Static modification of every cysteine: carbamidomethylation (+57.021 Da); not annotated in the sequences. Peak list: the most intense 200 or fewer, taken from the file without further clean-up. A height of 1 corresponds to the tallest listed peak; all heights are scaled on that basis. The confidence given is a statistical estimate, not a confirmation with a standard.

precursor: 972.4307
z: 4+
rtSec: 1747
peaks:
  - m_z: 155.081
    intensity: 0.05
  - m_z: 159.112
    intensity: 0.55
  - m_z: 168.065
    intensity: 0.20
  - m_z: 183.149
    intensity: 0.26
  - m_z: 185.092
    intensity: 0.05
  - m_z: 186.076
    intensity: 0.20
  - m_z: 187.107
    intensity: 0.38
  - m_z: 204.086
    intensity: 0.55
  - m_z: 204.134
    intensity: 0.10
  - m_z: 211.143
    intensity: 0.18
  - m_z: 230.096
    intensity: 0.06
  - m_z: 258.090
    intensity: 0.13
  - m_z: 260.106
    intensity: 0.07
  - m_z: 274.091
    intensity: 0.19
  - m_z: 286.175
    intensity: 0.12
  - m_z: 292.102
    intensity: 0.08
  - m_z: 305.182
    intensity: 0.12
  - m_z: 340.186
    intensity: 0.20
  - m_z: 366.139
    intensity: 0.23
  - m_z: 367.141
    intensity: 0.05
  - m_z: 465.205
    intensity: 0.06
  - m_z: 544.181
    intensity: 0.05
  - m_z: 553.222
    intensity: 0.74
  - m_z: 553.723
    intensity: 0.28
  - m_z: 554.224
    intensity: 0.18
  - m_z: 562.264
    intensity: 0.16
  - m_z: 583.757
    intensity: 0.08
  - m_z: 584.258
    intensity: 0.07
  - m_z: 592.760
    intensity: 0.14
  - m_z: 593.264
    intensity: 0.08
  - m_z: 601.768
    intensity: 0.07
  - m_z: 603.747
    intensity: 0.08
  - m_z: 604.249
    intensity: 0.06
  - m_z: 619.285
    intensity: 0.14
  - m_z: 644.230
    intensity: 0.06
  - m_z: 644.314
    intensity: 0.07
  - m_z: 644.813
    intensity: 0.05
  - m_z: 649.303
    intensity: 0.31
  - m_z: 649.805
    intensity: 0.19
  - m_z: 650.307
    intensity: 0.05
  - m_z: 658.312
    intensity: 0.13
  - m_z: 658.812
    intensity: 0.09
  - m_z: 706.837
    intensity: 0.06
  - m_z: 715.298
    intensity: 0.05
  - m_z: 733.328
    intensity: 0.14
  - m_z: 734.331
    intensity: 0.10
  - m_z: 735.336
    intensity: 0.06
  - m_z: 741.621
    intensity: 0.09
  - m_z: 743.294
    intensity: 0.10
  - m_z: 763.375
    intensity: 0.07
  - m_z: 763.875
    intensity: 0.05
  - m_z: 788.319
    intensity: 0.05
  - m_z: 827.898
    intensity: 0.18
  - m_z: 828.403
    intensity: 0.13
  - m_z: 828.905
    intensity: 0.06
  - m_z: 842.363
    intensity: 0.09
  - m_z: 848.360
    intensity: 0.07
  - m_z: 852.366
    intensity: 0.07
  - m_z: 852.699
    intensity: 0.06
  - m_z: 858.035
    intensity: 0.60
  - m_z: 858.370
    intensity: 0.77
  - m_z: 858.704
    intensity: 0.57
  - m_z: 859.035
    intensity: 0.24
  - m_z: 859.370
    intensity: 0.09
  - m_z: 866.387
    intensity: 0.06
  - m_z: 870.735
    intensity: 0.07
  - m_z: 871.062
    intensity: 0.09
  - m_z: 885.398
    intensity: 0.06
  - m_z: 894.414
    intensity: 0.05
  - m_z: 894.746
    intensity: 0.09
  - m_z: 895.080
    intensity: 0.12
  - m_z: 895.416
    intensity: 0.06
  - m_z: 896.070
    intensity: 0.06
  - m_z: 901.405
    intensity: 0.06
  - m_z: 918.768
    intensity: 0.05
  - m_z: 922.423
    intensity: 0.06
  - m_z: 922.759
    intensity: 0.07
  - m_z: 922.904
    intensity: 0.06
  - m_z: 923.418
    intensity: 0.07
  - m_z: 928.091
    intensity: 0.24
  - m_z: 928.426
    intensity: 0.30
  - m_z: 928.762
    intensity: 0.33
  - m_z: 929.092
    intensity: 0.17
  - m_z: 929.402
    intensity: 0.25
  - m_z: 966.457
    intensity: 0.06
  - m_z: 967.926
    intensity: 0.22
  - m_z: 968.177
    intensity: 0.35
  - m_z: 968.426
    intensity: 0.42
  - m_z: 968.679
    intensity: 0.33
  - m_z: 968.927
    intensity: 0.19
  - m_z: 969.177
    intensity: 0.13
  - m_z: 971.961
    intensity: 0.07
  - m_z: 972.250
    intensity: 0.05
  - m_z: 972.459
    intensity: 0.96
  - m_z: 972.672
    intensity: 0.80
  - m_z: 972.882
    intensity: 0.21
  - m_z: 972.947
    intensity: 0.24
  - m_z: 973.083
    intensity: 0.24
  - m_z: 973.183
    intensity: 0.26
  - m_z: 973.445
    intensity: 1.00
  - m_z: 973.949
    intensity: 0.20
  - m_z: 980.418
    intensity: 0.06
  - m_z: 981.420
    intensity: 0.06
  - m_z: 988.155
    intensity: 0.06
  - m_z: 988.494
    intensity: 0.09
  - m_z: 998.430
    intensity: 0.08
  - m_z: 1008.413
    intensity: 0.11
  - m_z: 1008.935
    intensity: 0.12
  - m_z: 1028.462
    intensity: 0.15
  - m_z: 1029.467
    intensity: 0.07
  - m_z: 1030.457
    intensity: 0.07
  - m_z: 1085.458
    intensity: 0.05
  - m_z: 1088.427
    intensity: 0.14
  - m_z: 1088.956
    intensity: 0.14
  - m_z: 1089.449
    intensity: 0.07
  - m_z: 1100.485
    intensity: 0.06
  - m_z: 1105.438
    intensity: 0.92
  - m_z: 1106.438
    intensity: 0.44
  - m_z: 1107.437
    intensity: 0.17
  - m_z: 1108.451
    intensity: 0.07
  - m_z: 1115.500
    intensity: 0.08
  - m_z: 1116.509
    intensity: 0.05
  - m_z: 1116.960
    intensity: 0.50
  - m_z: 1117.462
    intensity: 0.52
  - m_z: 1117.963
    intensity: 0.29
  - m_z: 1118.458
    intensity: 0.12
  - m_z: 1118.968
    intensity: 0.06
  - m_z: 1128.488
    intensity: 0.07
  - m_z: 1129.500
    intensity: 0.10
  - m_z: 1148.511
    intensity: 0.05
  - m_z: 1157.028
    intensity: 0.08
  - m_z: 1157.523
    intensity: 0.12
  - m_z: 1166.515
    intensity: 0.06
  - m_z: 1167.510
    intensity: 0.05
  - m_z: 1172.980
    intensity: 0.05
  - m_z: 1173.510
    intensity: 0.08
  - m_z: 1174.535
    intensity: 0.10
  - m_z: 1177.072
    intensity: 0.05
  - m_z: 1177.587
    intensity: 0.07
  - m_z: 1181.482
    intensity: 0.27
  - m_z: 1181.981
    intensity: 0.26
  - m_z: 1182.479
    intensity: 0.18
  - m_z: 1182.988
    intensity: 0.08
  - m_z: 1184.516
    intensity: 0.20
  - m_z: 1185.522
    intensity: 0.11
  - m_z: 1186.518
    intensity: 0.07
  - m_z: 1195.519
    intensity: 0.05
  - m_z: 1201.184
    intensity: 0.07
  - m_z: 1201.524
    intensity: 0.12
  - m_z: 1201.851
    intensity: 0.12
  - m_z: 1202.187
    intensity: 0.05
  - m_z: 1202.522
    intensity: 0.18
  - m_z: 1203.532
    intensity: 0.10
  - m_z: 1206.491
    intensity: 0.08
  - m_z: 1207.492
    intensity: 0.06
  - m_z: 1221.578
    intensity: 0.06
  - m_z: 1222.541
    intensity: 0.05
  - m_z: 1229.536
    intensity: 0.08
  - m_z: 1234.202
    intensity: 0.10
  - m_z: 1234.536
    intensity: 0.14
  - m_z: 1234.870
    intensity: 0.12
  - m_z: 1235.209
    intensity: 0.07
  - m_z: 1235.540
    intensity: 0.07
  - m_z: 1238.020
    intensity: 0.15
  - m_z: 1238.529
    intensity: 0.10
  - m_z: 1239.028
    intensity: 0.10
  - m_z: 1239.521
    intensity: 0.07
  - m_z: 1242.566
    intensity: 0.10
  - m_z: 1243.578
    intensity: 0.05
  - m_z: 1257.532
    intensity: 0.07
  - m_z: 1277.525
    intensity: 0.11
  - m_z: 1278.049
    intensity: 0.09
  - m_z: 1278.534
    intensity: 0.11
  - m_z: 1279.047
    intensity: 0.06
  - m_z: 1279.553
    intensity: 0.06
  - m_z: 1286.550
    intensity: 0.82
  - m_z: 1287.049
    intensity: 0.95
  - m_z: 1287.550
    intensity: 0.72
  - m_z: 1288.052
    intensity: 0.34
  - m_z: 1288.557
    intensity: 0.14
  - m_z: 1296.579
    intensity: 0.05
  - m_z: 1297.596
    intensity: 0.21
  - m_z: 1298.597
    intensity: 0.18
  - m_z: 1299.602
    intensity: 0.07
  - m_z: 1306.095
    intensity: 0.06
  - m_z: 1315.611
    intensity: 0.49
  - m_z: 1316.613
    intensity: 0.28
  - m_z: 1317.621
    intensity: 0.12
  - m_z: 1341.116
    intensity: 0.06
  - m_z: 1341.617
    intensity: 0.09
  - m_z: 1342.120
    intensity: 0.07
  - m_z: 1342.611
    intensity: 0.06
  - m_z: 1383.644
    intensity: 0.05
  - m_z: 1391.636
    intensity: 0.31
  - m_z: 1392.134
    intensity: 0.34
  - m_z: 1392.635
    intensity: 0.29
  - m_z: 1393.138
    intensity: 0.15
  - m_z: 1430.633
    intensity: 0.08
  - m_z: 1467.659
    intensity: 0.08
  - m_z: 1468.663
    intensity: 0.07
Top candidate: SVVCMTNHVSSLPLEGCGNNRPAEATPCDNGPCTGK, probability 99%
PTMs: only the fixed ones
Monoisotopic mass: 3885.6961 Da
Precursor error: -0.6 ppm
Intensity explained: 70%
Backbone bonds with an ion: 21 of 35
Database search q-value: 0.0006
Measured neutral mass: 3885.694 Da
Order taken from the database: S1-V2, C4-H8, G16-N19, N20-R21, P22-E24, P27-C28, P32-C33, G35-K36
Annotation:
m/z 1287.049: y24++ iso1
m/z 1105.438: y10
m/z 1286.550: y24++
m/z 858.370: y24+++ iso1
m/z 553.222: y10++
m/z 1287.550: y24++ iso2
m/z 858.035: y24+++
m/z 858.704: y24+++ iso2
m/z 159.112: a2
m/z 1117.462: y21++ iso1
m/z 1116.960: y21++
m/z 1315.611: b12
m/z 1106.438: y10 iso1
m/z 968.426: prec-NH3++++ iso1
m/z 187.107: b2
m/z 968.177: prec-NH3++++
m/z 1288.052: y24++ iso3
m/z 1392.134: b26++ iso1
m/z 968.679: prec-NH3++++ iso2
m/z 928.762: b26+++ iso2
m/z 649.303: b12-H2O++
m/z 1391.636: b26++
m/z 928.426: b26+++ iso1
m/z 1392.635: b26++ iso2
m/z 1117.963: y21++ iso2
m/z 1316.613: b12 iso1
m/z 553.723: y10++ iso1
m/z 1181.482: y22++
m/z 1181.981: y22++ iso1
m/z 183.149: int LP-CO
m/z 929.402: b8
m/z 859.035: y24+++ iso3
m/z 928.091: b26+++
m/z 967.926: prec-H2O++++
m/z 1297.596: b12-H2O
m/z 1184.516: b11-H2O
m/z 340.186: int PLE
m/z 649.805: b12-H2O++ iso1
m/z 968.927: prec-NH3++++ iso3
m/z 1202.522: b11
m/z 1298.597: b12-H2O iso1
m/z 827.898: b15++
m/z 211.143: int LP
m/z 1182.479: y22++ iso2
m/z 554.224: y10++ iso2
m/z 1107.437: y10 iso2
m/z 929.092: b26+++ iso3
m/z 562.264: y5
m/z 1028.462: b9
m/z 1393.138: b26++ iso3
m/z 1238.020: y23++
m/z 733.328: y7
m/z 619.285: y6
m/z 592.760: b11-H2O++
m/z 1234.536: y34+++ iso1
m/z 258.090: int PC
m/z 828.403: b15++ iso1
m/z 658.312: b12++
m/z 1317.621: b12 iso2
m/z 895.080: b25+++ iso2
m/z 1157.523: b21++ iso1
m/z 1234.870: y34+++ iso2
m/z 1201.851: y33+++ iso2
m/z 1201.524: y33+++ iso1
m/z 286.175: b3
m/z 1118.458: y21++ iso3
m/z 305.182: y3
m/z 1185.522: b11-H2O iso1
m/z 1277.525: y12
m/z 1278.534: y12 iso1
m/z 1238.529: y23++ iso1
m/z 1203.532: b11 iso1
m/z 1174.535: a11
m/z 734.331: y7 iso1
m/z 1234.202: y34+++
m/z 1239.028: y23++ iso2
m/z 204.134: y2
m/z 871.062: b24+++ iso1
m/z 1341.617: b25++ iso1
m/z 894.746: b25+++ iso1
m/z 658.812: b12++ iso1
m/z 603.747: y11++
m/z 1182.988: y22++ iso3
m/z 593.264: b11-H2O++ iso1
m/z 1115.500: b10
m/z 1206.491: y11
m/z 1157.028: b21++
m/z 1201.184: y33+++
m/z 848.360: y8
m/z 1029.467: b9 iso1
m/z 763.375: b14++
m/z 1186.518: b11-H2O iso2
m/z 1235.209: y34+++ iso3
m/z 1342.120: b25++ iso2
m/z 601.768: b11++
m/z 1239.521: y23++ iso3
m/z 870.735: b24+++
m/z 260.106: int VC
m/z 1299.602: b12-H2O iso2
m/z 706.837: b13++
m/z 895.416: b25+++ iso3
m/z 604.249: y11++ iso1
m/z 230.096: int PC-CO
m/z 901.405: a8
m/z 922.904: y17++
m/z 1341.116: b25++
m/z 735.336: y7 iso2
m/z 1342.611: b25++ iso3
m/z 1207.492: y11 iso1
m/z 828.905: b15++ iso2
m/z 1296.579: b24-H2O++
m/z 1148.511: b21-NH3++
m/z 1116.509: b10 iso1
m/z 650.307: b12-H2O++ iso2
m/z 894.414: b25+++
m/z 155.081: int GP
m/z 1202.187: y33+++ iso3
m/z 763.875: b14++ iso1
m/z 544.181: int PCDNG

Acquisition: Protease used: trypsin. Dissociation method: HCD.